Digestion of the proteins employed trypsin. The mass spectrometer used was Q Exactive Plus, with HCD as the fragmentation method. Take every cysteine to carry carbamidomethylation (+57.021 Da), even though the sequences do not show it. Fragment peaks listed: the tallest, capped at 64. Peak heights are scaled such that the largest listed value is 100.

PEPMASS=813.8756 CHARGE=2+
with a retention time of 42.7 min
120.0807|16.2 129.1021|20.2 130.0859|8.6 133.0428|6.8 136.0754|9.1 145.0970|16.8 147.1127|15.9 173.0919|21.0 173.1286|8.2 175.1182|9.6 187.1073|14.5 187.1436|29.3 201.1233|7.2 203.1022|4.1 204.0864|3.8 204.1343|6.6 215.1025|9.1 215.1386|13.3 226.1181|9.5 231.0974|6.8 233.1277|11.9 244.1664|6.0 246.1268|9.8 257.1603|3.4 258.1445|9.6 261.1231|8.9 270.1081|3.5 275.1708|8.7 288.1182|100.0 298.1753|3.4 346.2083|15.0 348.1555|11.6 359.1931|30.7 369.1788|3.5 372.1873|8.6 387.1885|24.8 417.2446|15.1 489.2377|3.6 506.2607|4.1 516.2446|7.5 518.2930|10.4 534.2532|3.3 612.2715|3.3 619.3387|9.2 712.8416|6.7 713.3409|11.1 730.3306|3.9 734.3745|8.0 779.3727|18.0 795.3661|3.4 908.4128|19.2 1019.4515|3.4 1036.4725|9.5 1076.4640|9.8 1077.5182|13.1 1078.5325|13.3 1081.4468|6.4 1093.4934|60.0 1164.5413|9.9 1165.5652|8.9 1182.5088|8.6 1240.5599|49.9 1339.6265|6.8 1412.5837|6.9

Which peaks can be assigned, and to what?
147.11 y1 +K
275.17 y2 +Q
346.21 y3 +A
417.24 y4 +A
518.29 y5 +T
619.34 y6 +T
779.37 y7 +C
908.41 y8 +E
1036.47 y9 +Q
1093.49 y10 +G
1240.56 y11 +F
1339.63 y12 +V
173.09 b2 +TA
288.12 b3 +D
387.19 b4 +V
534.25 b5 +F
129.10 y1-H2O
130.09 y1-NH3
257.16 y2-H2O
258.14 y2-NH3
1019.45 y9-NH3
1076.46 y10-NH3
612.27 y11-NH3^2
270.11 b3-H2O
369.18 b4-H2O
516.24 b5-H2O
145.10 a2
359.19 a4
506.26 a5
187.11 internal-DV-CO
203.10 internal-TT
215.10 internal-DV
372.19 internal-TAAQ
120.08 imm F
133.04 imm C(cam)

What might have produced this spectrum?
{"TADVFGQECTTAAQK": "99%"}